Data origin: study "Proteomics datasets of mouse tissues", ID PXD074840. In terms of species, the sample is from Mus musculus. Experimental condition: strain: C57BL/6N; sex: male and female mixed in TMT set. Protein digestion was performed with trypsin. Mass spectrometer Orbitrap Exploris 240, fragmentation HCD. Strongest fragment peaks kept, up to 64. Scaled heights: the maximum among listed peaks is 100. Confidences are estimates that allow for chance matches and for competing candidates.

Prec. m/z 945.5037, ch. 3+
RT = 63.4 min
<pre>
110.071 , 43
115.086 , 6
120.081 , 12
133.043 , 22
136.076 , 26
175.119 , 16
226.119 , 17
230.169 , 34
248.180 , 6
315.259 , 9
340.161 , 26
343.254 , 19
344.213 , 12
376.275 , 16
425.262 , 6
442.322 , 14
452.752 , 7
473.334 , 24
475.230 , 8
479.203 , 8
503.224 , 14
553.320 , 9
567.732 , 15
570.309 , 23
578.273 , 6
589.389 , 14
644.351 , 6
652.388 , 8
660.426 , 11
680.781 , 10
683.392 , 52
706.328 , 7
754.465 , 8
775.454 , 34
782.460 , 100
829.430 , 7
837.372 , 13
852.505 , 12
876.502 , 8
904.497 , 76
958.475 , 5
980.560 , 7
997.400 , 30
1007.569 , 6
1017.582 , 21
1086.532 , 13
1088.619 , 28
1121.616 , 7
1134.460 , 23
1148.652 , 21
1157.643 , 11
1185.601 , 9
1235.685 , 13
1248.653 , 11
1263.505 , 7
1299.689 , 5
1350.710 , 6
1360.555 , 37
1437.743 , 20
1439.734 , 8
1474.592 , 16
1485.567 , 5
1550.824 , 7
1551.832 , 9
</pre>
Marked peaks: 175.119 y1 | 425.262 y3 | 553.320 y4 | 652.388 y5 | 852.505 y7 | 980.560 y8 | 1148.652 y10 | 1235.685 y11 | 1350.710 y12 | 1437.743 y13 | 1550.824 y14 | 344.213 b1 | 570.309 b3 | 683.392 b4 | 782.460 b5 | 1007.569 b7 | 1121.616 b8 | 754.465 a5 | 340.161 int(PQN) | 503.224 int(PQNY) | 110.071 imm. H | 136.076 imm. Y | 230.169 tag ion | 1551.832 y14 13C
Candidate peptides:
#1 (tmt)-NPELVPQNYISDSPAQSIVQHLR (0.99)
Modifications: a TMT 6/10/11-plex tag on the N-terminus
Chemical formula: C122[13C]4H201N34[15N]O39
Monoisotopic mass: 2833.4925 Da
Precursor error: -1.2 ppm
Share of listed intensity explained: 45%
Protein's organism: Mus musculus
Residues whose order the peaks leave open: P2-E3, P6-Q7, P14-A15, S17-I18, H21-L22